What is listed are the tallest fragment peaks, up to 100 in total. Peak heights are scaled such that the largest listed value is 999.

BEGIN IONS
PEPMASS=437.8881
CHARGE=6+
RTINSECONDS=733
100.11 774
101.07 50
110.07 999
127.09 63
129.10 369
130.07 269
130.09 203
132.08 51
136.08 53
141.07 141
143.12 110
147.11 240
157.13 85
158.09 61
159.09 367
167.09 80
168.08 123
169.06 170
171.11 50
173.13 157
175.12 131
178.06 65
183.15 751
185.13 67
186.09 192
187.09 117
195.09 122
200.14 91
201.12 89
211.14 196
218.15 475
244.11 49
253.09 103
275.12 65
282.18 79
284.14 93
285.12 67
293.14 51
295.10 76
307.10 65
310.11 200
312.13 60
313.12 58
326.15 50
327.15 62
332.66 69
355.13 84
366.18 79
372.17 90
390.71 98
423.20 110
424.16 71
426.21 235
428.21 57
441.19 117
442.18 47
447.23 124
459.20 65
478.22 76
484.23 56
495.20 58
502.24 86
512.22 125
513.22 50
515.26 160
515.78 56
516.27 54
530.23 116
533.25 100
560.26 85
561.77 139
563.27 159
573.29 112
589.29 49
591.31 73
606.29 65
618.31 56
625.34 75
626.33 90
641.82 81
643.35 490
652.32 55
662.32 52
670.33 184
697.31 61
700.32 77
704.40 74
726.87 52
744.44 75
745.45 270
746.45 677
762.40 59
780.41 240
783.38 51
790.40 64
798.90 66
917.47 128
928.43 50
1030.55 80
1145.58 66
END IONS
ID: QGWSATPIANGSLGHDIHHPRGDAK, 99%
Molecular formula: C113H172N38O35
Calculated mass: 2621.2847 Da
Matched intensity: 62%
Cleavages seen: 16 of 24
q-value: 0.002
Termini: one end was not made by the enzyme
Assignments: y1 (147.11); y2 (218.15); y3(2+) (167.09); y6 (643.35); y7 (780.41); y7(2+) (390.71); y8 (917.47); y9 (1030.55); y9(2+) (515.78); y10 (1145.58); y10(2+) (573.29); y11(2+) (641.82); y11(3+) (428.21); y12(2+) (670.33); y12(3+) (447.23); y13(2+) (726.87); y15(2+) (798.90); b2 (186.09); b3 (372.17); b4 (459.20); b5 (530.23); y1-18 (129.10); y1-17 (130.09); y2-18 (200.14); y2-17 (201.12); y6-18 (625.34); y6-17 (626.33); y7-18 (762.40); y15-17(2+) (790.40); b2-18 (168.08); b2-17 (169.06); b4-18 (441.19); b5-18 (512.22); a1 (101.07); a2 (158.09); a5 (502.24); int. LG-28 (143.12); int. IA-28 (157.13); int. LG (171.11); int. PI-28 (183.15); int. IA (185.13); int. GH (195.09); int. PI (211.14); int. GW (244.11); int. HD (253.09); int. HH (275.12); int. PIA (282.18); int. GHD (310.11); int. HDI (366.18); int. LGHD (423.20); int. PRGD (426.21); Imm-H (110.07); Imm-W (159.09)

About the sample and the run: Digestion enzyme: trypsin. Spectra were recorded on Q Exactive using HCD fragmentation.